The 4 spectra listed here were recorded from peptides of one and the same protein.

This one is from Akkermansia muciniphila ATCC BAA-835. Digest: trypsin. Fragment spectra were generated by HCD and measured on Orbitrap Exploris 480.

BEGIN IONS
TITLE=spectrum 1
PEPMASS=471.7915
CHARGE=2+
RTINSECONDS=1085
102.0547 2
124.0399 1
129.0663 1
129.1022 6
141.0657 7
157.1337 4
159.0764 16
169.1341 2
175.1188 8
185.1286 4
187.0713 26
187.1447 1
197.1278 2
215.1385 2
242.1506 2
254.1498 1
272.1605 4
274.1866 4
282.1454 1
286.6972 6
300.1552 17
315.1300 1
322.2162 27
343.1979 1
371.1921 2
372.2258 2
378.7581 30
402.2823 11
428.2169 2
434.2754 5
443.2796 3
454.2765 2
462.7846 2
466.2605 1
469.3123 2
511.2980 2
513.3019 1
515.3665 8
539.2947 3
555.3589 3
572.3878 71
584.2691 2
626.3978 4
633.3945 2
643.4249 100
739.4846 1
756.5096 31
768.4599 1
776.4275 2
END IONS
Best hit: GEIAGLKVR
Estimated confidence: firm
Peak labels:
102.0547 → E immonium
129.0663 → internal AG
157.1337 → internal IA-CO
159.0764 → a2+
175.1188 → y1+
185.1286 → internal IA
187.0713 → b2+
242.1506 → internal IAG
272.1605 → a3+
274.1866 → y2+
282.1454 → b3-H2O+
286.6972 → y5++
300.1552 → b3+
322.2162 → y6++
343.1979 → a4+
371.1921 → b4+
378.7581 → y7++
402.2823 → y3+
428.2169 → b5+
434.2754 → y8-H2O++
443.2796 → y8++
462.7846 → parent-H2O++
515.3665 → y4+
555.3589 → y5-NH3+
572.3878 → y5+
626.3978 → y6-NH3+
643.4249 → y6+
739.4846 → y7-NH3+
756.5096 → y7+
768.4599 → b8+

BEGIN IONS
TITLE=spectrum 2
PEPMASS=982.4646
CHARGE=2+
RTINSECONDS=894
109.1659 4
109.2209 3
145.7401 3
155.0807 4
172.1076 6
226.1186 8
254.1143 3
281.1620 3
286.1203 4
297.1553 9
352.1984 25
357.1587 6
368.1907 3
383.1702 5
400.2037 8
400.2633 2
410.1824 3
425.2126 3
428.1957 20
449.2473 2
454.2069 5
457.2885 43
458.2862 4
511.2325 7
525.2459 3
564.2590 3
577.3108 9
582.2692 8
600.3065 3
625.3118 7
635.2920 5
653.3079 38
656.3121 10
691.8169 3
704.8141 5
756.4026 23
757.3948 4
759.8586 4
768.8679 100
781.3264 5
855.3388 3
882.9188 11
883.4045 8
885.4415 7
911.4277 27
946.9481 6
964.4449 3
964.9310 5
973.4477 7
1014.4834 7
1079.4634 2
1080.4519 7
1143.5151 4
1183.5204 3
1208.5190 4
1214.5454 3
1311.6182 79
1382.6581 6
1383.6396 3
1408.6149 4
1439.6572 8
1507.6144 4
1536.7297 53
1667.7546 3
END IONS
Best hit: AAGPMPGAPAEEEPSDGPRK
Estimated confidence: firm
Peak labels:
155.0807 → internal GP
172.1076 → a3+
226.1186 → internal AGP
286.1203 → internal GPM
297.1553 → b4+
357.1587 → internal AGPM
400.2037 → a5+
400.2633 → y3+
410.1824 → b5-H2O+
428.1957 → b5+
457.2885 → y4+
525.2459 → b6+
564.2590 → b7-H2O+
582.2692 → b7+
625.3118 → a8+
635.2920 → b8-H2O+
653.3079 → b8+
656.3121 → y12++
756.4026 → y7+
759.8586 → y15-H2O++
768.8679 → y15++
882.9188 → y17++
885.4415 → y8+
911.4277 → y18++
946.9481 → y19++
973.4477 → parent-H2O++
1014.4834 → y9+
1079.4634 → b12+
1143.5151 → y10+
1208.5190 → b13+
1214.5454 → y11+
1311.6182 → y12+
1382.6581 → y13+
1439.6572 → y14+
1507.6144 → b16+
1536.7297 → y15+
1667.7546 → y16+

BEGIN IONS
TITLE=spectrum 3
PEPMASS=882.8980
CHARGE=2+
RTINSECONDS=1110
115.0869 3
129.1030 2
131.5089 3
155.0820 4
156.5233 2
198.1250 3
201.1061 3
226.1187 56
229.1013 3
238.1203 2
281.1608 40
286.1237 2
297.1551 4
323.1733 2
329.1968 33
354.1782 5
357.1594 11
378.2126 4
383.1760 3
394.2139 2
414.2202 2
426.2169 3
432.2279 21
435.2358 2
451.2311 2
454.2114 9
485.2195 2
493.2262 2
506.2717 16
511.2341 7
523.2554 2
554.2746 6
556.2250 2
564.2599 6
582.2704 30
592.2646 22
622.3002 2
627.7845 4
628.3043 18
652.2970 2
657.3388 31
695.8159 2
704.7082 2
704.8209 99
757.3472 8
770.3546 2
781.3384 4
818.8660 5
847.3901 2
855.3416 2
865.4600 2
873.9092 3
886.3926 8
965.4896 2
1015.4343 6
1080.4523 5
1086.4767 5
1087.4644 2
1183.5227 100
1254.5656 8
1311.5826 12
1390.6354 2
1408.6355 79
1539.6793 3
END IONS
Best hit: AGPMPGAPAEEEPSDGPR
Estimated confidence: firm
Peak labels:
155.0820 → internal GP
198.1250 → a3+
201.1061 → internal PM-CO
226.1187 → b3+
229.1013 → internal PM
286.1237 → internal GPM
297.1551 → internal GAPA
323.1733 → internal PGAP
329.1968 → y3+
357.1594 → b4+
383.1760 → internal GPMP
426.2169 → a5+
454.2114 → b5+
493.2262 → b6-H2O+
511.2341 → b6+
523.2554 → internal PGAPAE
554.2746 → a7+
556.2250 → internal PAEEE
564.2599 → b7-H2O+
582.2704 → b7+
592.2646 → y11++
627.7845 → y12++
628.3043 → y6+
695.8159 → y14-H2O++
704.8209 → y14++
757.3472 → y7+
818.8660 → y16++
886.3926 → y8+
1015.4343 → y9+
1086.4767 → y10+
1183.5227 → y11+
1254.5656 → y12+
1311.5826 → y13+
1390.6354 → y14-H2O+
1408.6355 → y14+
1539.6793 → y15+

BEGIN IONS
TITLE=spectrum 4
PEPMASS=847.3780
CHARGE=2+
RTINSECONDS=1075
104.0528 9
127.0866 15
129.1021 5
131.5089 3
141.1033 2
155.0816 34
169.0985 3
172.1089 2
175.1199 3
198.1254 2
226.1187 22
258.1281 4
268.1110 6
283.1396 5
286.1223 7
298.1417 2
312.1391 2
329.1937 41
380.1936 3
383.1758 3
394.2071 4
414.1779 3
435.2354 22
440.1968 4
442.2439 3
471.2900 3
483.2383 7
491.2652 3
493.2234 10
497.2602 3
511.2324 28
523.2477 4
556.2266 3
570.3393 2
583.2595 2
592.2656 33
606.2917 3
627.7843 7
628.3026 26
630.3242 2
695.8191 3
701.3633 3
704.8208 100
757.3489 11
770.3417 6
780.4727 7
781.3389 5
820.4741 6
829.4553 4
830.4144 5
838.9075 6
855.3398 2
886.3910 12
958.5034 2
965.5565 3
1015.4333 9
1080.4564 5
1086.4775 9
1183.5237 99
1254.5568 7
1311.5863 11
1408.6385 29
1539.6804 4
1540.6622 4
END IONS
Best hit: GPMPGAPAEEEPSDGPR
Estimated confidence: firm
Peak labels:
104.0528 → M immonium
127.0866 → a2+
141.1033 → internal AP-CO
155.0816 → b2+
169.0985 → internal AP
175.1199 → y1+
226.1187 → internal PGA
258.1281 → a3+
268.1110 → b3-H2O+
286.1223 → b3+
298.1417 → internal PAE
329.1937 → y3+
383.1758 → b4+
394.2071 → internal PGAPA
440.1968 → b5+
483.2383 → a6+
493.2234 → b6-H2O+
511.2324 → b6+
523.2477 → internal PGAPAE
556.2266 → internal PAEEE
583.2595 → y11-H2O++
592.2656 → y11++
627.7843 → y12++
628.3026 → y6+
695.8191 → y14-H2O++
704.8208 → y14++
757.3489 → y7+
770.3417 → y15++
886.3910 → y8+
1015.4333 → y9+
1086.4775 → y10+
1183.5237 → y11+
1254.5568 → y12+
1311.5863 → y13+
1408.6385 → y14+
1539.6804 → y15+

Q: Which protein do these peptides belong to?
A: Chaperone protein DnaK (dnaK, B2UKV6).

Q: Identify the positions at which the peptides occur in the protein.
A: GEIAGLKVR (160-168), AAGPMPGAPAEEEPSDGPRK (608-627), AGPMPGAPAEEEPSDGPR (609-626), GPMPGAPAEEEPSDGPR (610-626).

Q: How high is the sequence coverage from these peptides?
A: They cover 5% of the protein, 29 of its 642 residues.